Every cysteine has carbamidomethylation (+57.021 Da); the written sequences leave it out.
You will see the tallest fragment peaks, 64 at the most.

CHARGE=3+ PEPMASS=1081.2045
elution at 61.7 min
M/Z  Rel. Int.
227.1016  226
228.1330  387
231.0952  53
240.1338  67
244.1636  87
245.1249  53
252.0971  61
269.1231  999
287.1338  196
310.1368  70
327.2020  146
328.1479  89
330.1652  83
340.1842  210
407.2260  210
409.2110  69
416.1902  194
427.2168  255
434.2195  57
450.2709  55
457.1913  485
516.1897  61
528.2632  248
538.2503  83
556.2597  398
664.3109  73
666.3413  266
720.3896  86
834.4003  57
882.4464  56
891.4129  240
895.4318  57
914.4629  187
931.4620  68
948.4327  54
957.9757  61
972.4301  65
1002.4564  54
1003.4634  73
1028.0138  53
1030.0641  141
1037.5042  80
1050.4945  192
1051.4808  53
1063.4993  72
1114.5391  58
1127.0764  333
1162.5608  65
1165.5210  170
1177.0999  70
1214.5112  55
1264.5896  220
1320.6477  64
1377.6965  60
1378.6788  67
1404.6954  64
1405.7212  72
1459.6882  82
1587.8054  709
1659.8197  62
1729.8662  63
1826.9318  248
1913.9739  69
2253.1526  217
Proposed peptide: NATFPETEVPIESPAAPLIVDEEKTESAEK (confidence 90%)
Intensity explained: 61%
Cleavages seen: 11 of 29
From protein: Uncharacterized protein (PHATRDRAFT_46323, B7G0U2)
Position in protein: 136-165
Residues the ladder does not order: N1-T3, F4-V9, P10-E12, P17-I19, E22-K24, T25-E26, S27-K30
Explained peaks: 227.1016 int(PE), 231.0952 int(ET), 240.1338 int(PAA), 269.1231 b3-H2O, 287.1338 b3, 310.1368 int(PET-H2O), 328.1479 int(PET), 330.1652 y3-NH3, 340.1842 int(PIE), 416.1902 b4-H2O, 427.2168 int(TEVP), 434.2195 y4, 450.2709 int(PAAPL), 457.1913 int(PETE), 556.2597 int(PETEV), 664.3109 y6, 972.4301 b9-NH3, 1050.4945 y9, 1127.0764 y21 2+, 1165.5210 y10, 1264.5896 y11, 1404.6954 b26 2+, 1587.8054 y14, 1729.8662 y16, 1826.9318 y17, 1913.9739 y18, 2253.1526 y21

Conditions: The sample is from Phaeodactylum tricornutum. Sample conditions: material: cells. Cleavage enzyme: trypsin. Mass spectrometer: Q Exactive Plus.